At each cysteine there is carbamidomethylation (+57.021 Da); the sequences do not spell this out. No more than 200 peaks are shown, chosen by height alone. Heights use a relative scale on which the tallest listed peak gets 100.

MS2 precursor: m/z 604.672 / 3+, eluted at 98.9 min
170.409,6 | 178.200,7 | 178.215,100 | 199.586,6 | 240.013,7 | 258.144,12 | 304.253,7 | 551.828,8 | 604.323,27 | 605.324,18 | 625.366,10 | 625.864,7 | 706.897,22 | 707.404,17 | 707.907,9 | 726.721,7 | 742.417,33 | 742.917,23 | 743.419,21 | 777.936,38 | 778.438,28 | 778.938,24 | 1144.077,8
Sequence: SGLAAYFFMGRLPLLR (probable, 90%)
Mods: none; Bonds covered: 5 of 15; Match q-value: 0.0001; Taxon: Homo sapiens; Precursor neutral mass: 1810.994 Da
Assigned peaks: 777.936 (y13(2+)) | 742.417 (y12(2+)) | 778.438 (y13(2+) 13C) | 778.938 (y13(2+) 13C2) | 742.917 (y12(2+) 13C) | 706.897 (y11(2+)) | 743.419 (y12(2+) 13C2) | 707.404 (y11(2+) 13C) | 258.144 (b3) | 625.366 (y10(2+)) | 707.907 (y11(2+) 13C2) | 551.828 (y9(2+)) | 625.864 (y10(2+) 13C)

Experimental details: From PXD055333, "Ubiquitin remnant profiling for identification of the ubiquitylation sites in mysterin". The sample analysed here came from Homo sapiens. Experimental condition: strain: HEK293T; material: cells; genotype: mysterin RING finger mutant (H4014N) overexpression; extract: K-ε-GG ubiquitin remnant peptide enrichment. Protease for the digest: trypsin. Peptides were fragmented with HCD and the spectra were recorded on Orbitrap Fusion Lumos.